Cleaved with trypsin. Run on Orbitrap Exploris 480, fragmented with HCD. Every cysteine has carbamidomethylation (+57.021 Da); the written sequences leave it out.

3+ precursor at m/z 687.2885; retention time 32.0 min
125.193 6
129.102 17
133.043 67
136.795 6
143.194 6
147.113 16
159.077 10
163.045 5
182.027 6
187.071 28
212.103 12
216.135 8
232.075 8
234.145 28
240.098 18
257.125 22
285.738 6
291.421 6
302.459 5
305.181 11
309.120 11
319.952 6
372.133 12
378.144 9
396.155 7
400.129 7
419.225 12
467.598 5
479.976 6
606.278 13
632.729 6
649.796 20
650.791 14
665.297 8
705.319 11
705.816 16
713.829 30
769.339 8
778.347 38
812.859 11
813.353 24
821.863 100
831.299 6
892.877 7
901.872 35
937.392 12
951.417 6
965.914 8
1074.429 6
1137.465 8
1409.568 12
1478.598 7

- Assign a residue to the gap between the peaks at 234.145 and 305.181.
  They sit 71.036 apart, and that matches alanine (A) (residue mass 71.037).

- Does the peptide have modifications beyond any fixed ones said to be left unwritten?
  Nope.

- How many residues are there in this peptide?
  19 amino acid residues.

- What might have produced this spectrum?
  1) EGACSEQSSRMTAMDNASK, 0.99

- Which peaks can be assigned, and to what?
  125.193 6 unassigned
129.102 17 y1-H2O
133.043 67 Imm-C(cam)
136.795 6 unassigned
143.194 6 unassigned
147.113 16 y1
159.077 10 a2
163.045 5 unassigned
182.027 6 unassigned
187.071 28 b2
212.103 12 unassigned
216.135 8 y2-H2O
232.075 8 internal AC
234.145 28 y2
240.098 18 b3-H2O
257.125 22 unassigned
285.738 6 unassigned
291.421 6 unassigned
302.459 5 unassigned
305.181 11 y3
309.120 11 unassigned
319.952 6 unassigned
372.133 12 unassigned
378.144 9 unassigned
396.155 7 unassigned
400.129 7 b4-H2O
419.225 12 y4
467.598 5 unassigned
479.976 6 unassigned
606.278 13 y11^2+
632.729 6 unassigned
649.796 20 y12^2+
650.791 14 unassigned
665.297 8 y6
705.319 11 y13-NH3^2+
705.816 16 y13-NH3^2+ 13C
713.829 30 y13^2+
769.339 8 y14-H2O^2+
778.347 38 y14^2+
812.859 11 y15-H2O^2+
813.353 24 y15-NH3^2+
821.863 100 y15^2+
831.299 6 b8-H2O
892.877 7 y16-H2O^2+
901.872 35 y16^2+
937.392 12 y17^2+
951.417 6 unassigned
965.914 8 y18^2+
1074.429 6 b10-H2O
1137.465 8 unassigned
1409.568 12 unassigned
1478.598 7 unassigned

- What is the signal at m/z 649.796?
  What appears at m/z 649.796 is y12^2+, namely the last 12 residues (SSRMTAMDNASK), charge 2+.

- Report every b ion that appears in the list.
  b2.

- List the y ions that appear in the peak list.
  y1, y2, y3, y4, y6, y11, y12, y13, y14, y15, y16, y17 and y18.

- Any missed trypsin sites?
  Cleavage did not occur after R10; the total is 1.